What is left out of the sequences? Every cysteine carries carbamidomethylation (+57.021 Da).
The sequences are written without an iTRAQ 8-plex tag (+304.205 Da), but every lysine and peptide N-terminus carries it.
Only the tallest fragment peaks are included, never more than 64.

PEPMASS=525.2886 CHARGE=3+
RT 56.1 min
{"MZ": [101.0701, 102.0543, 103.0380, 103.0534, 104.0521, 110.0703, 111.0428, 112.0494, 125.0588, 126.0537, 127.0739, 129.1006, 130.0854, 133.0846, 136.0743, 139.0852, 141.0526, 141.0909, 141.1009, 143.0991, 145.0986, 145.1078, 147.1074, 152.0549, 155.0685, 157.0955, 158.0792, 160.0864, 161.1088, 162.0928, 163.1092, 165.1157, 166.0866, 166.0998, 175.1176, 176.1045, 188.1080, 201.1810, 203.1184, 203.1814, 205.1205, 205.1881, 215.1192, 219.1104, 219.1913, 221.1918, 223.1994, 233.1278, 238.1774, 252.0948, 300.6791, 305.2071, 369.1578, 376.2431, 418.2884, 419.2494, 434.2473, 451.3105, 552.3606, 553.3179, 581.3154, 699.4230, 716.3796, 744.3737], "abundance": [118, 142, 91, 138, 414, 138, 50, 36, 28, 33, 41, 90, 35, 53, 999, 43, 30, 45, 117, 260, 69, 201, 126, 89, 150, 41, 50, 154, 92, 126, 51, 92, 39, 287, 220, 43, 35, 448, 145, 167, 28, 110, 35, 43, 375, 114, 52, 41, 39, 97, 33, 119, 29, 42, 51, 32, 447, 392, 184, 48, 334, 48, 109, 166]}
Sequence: EFYMFTK (firm)
Modified residues: only the fixed ones; Molecular formula: C61[13C]14H112N14[15N]2O18S; Theoretical neutral mass: 1572.8472 Da; Bond coverage: 6 of 6; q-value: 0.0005; Taxon: Drosophila melanogaster
Fragment assignments: y1 +K = 451.3105, y2 +T = 552.3606, y3 +F = 699.4230, b1 +E = 434.2473, b2 +F = 581.3154, b3 +Y = 744.3737, a2 = 553.3179, a3 = 716.3796, immonium E = 102.0543, immonium M = 104.0521, immonium Y = 136.0743, intact tag = 305.2071

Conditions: Derived from Drosophila melanogaster. The study asks how Wolbachia (wMel) infection changes the phosphoproteome of the male reproductive system of Drosophila melanogaster, in relation to spermatogenesis. Male reproductive systems from Wolbachia-infected flies and uninfected (Wolbachia-free) flies were compared in three biological replicates each using iTRAQ labelling and phosphopeptide enrichment. Experimental condition: material: male reproductive system (testis, accessory gland, ejaculatory duct, ejaculatory bulb); extract: TiO2 phosphopeptide enrichment; mixed conditions: Wolbachia wMel-infected and uninfected males, 3 replicates each. Digestion of the proteins employed trypsin. Fragment spectra were generated by HCD and measured on Q Exactive HF.